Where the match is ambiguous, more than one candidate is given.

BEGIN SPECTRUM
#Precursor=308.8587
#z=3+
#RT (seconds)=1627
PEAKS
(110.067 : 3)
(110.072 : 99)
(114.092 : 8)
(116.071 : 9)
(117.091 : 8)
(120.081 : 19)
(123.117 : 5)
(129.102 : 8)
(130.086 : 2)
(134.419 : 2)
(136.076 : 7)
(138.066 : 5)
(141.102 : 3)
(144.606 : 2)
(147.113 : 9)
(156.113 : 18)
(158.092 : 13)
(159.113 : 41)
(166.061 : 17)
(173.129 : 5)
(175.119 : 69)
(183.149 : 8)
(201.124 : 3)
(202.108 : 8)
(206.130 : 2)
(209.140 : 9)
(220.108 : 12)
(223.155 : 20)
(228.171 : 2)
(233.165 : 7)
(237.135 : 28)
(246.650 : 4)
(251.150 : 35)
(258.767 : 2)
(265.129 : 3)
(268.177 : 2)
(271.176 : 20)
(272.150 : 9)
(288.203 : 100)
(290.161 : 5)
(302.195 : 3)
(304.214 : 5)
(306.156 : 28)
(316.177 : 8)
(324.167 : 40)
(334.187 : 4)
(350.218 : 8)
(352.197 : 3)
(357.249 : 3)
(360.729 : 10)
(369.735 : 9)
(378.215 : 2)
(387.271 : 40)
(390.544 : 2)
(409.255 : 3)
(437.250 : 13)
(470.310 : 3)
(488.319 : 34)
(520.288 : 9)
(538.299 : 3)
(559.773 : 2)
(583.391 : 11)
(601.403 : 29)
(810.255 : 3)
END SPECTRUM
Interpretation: SVHLTVLR - very strong
PTMs: none
Formula: C41H73N13O11
Monoisotopic mass: 923.5553 Da
Precursor mass error: -1.1 ppm
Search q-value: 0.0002
Protein: Noggin (NOG, Q13253)
Residues: 197-204
Species: Homo sapiens
Labelled peaks: 175.12 y1, 288.20 y2, 144.61 y2++, 387.27 y3, 488.32 y4, 601.40 y5, 369.74 y6++, 324.17 b3, 437.25 b4, 538.30 b5, 158.09 y1-NH3, 271.18 y2-NH3, 470.31 y4-H2O, 583.39 y5-H2O, 360.73 y6-H2O++, 306.16 b3-H2O, 520.29 b5-H2O, 159.11 a2, 409.26 a4, 173.13 int TV-CO, 201.12 int TV, 209.14 int VH-CO, 223.16 int HL-CO, 237.14 int VH, 251.15 int HL, 334.19 int HLT-H2O, 350.22 int VHL, 352.20 int HLT, 110.07 imm H

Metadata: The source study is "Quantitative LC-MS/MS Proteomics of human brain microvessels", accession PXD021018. Taxon: Homo sapiens. Recorded for this sample: material: brain microvessels; extract: tryptic peptides (FASP). The protein sample was treated with trypsin for digestion. MS instrument: Q Exactive HF | fragmentation: HCD.